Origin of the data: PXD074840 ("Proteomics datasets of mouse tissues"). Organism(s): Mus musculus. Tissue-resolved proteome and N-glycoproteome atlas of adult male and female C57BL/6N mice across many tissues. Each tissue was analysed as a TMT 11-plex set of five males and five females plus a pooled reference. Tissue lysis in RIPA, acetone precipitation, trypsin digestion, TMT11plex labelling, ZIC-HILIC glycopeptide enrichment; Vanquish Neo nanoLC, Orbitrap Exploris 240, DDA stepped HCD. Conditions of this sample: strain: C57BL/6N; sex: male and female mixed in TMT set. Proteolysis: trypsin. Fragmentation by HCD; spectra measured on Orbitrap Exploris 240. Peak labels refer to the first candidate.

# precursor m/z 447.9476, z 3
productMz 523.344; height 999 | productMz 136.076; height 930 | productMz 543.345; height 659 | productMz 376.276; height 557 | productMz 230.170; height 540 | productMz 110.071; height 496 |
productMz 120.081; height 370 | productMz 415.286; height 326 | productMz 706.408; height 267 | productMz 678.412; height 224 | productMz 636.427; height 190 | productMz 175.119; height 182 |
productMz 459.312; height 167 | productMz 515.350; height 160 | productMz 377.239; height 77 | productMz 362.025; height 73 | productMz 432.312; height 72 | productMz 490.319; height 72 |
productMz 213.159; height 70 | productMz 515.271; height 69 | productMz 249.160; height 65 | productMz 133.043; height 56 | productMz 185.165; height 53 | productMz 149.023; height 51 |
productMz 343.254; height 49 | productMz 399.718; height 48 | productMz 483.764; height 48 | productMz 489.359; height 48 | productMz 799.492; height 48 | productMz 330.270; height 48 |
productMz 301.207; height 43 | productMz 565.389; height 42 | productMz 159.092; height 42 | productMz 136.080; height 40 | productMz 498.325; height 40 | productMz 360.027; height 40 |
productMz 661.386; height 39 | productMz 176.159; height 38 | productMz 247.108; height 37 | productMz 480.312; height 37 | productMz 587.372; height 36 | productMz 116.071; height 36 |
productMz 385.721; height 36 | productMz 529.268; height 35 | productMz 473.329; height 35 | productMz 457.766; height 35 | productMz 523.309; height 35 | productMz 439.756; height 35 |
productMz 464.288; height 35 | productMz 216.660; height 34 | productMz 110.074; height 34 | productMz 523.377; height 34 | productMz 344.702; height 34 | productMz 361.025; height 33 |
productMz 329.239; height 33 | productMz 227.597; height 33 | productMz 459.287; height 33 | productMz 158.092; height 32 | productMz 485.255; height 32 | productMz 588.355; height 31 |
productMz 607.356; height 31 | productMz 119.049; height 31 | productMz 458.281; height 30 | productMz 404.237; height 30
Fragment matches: 376.276 (y1 +K(tmt)), 523.344 (y2 +F), 636.427 (y3 +I), 799.492 (y4 +Y), 415.286 (b2 +K(tmt)G), 543.345 (b3 +Q), 706.408 (b4 +Y), 344.702 (b4-H2O++), 330.270 (a1), 515.350 (a3), 678.412 (a4), 120.081 (imm. F), 136.076 (imm. Y), 230.170 (tag ion)
Possible sequences: {"K(tmt)GQYIFK(tmt)": "75%"}